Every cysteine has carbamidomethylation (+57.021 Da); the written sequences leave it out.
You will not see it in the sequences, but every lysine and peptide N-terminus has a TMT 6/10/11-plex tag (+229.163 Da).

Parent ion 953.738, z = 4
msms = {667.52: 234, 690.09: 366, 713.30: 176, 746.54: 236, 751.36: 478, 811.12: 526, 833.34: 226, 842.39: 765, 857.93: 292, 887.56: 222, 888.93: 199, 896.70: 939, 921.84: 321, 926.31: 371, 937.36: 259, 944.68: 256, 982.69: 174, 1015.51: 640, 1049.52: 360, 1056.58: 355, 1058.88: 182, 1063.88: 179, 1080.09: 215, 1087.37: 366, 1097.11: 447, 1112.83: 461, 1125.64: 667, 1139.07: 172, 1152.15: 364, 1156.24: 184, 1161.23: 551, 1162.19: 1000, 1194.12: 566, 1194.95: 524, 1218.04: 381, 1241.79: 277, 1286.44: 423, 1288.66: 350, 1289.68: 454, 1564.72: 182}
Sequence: VPQIPFGSSVHIEPYTELYHYSTSVITSSSTR (90%)
PTMs: only the fixed ones; Calculated mass: 3810.9308 Da; Share of listed intensity explained: 65%; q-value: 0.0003; Neutral mass: 3810.923 Da; Residues whose order the peaks leave open: P2-I4, P5-V10, P14-L18, S22-T23, S24-V25, T27-R32
Explained peaks:
y7	751.36
y9	937.36
y11	1125.64
y12	1288.66
y13^2	713.30
y20^2	1161.23
y21^2	1218.04
y22^2	1286.44
y22^3	857.93
y28^3	1049.52
y31^3	1162.19
b4	667.52
b10	1241.79
b11^2	690.09
b13^2	811.12
b18^2	1112.83
b19^2	1194.12
b20^3	842.39
b21^3	896.70
b26^3	1058.88
y8-NH3	833.34
b5-H2O or b12^2	746.54
y28-H2O^2 or y28-NH3^2	1564.72

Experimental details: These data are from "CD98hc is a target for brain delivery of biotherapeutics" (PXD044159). The sample material stems from Homo sapiens. The digesting enzyme was trypsin. Spectra were acquired by CID fragmentation; the instrument was Orbitrap Fusion. Expect fragment mass errors of up to 0.5 m/z.